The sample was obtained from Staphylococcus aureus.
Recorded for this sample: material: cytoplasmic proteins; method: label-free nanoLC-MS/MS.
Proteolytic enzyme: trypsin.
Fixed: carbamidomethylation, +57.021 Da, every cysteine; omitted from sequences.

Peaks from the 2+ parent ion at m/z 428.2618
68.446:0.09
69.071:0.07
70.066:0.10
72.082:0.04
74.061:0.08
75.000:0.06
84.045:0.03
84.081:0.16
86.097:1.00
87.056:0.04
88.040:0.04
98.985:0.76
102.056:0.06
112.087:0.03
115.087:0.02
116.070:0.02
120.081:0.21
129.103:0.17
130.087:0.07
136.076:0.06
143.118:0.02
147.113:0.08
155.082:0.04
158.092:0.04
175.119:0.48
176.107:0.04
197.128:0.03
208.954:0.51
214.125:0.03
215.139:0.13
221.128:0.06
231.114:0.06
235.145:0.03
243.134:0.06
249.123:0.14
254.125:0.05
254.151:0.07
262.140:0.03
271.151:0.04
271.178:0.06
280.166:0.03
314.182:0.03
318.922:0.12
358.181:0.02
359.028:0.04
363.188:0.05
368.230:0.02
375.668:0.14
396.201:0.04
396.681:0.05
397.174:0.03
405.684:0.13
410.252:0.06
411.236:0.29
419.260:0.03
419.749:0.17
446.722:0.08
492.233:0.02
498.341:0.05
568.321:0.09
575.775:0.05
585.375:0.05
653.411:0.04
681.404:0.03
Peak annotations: 70.066 = imm P; 86.097 = imm L/I; 87.056 = a1; 112.087 = imm R-NH3; 158.092 = y1-NH3; 175.119 = y1; 254.125 = b2-NH3; 271.151 = b2; 271.178 = y2-NH3; 358.181 = b3; 419.260 = p-H2O^2+; 419.749 = p-NH3^2+; 498.341 = y4; 568.321 = b5; 585.375 = y5; 653.411 = a6; 681.404 = b6
What it could be:
- NRSPLIR [95%]
Monoisotopic mass: 854.5086 Da | Mass error: +0.5 ppm | Share of listed intensity explained: 34% | Cleavages seen: 4 of 6 | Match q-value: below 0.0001 | Observed mass: 854.509 Da